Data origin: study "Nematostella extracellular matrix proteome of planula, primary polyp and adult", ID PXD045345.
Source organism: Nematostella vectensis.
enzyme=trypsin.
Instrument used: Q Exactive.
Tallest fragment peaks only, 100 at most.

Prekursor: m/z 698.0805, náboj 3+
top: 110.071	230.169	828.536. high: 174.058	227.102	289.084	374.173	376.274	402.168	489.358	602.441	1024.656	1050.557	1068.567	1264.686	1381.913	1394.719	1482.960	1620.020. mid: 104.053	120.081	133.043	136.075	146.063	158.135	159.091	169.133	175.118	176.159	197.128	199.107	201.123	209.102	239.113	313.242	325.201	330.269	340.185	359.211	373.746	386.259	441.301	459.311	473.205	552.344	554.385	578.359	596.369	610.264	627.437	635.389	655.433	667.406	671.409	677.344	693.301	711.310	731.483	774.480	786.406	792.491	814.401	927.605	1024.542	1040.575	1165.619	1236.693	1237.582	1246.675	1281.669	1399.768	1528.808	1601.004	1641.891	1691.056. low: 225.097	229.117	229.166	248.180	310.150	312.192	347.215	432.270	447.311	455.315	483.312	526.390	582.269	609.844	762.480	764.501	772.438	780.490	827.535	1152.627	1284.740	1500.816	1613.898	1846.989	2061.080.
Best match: [Acetyl]-MDLAHTK[TMT6plex]PVPEILK[TMT6plex]
Assignment confidence: secure, 99%
Competing matches: none close
Elemental formula: C90[13C]8H164N20[15N]2O25S | Monoisotopic mass: 2091.2168 Da | Explained intensity: 73% | Source protein: Calcium-transporting ATPase (NEMVEDRAFT_v1g160437, A7RM93) | Organism: Nematostella vectensis | Residues the ladder does not order: none
Peak assignments: [(104.053, "imm(M)"), (110.071, "imm(H)"), (146.063, "a(1)"), (169.133, "internal PV-CO"), (174.058, "b(1)"), (197.128, "internal PV"), (199.107, "internal PE-CO"), (201.123, "internal DL-CO"), (209.102, "internal AH"), (227.102, "internal PE"), (229.117, "internal DL"), (230.169, "cleaved tag"), (239.113, "internal HT"), (289.084, "b(2)"), (310.150, "internal AHT"), (340.185, "internal PEI"), (374.173, "a(3)"), (376.274, "y(1)"), (402.168, "b(3)"), (441.301, "internal TK[TMT6plex]-H2O"), (455.315, "internal K[TMT6plex]P"), (459.311, "internal TK[TMT6plex]"), (473.205, "b(4)"), (489.358, "y(2)"), (554.385, "internal K[TMT6plex]PV"), (578.359, "internal HTK[TMT6plex]-H2O"), (582.269, "a(5)"), (596.369, "internal HTK[TMT6plex]"), (602.441, "y(3)"), (610.264, "b(5)"), (655.433, "internal TK[TMT6plex]PV"), (667.406, "internal AHTK[TMT6plex]"), (693.301, "b(6)-H2O"), (711.310, "b(6)"), (731.483, "y(4)"), (828.536, "y(5)"), (927.605, "y(6)"), (1024.656, "y(7)"), (1040.575, "a(7)"), (1050.557, "b(7)-H2O"), (1068.567, "b(7)"), (1165.619, "b(8)"), (1236.693, "a(9)"), (1246.675, "b(9)-H2O"), (1264.686, "b(9)"), (1381.913, "y(8)"), (1482.960, "y(9)"), (1620.020, "y(10)"), (1691.056, "y(11)")]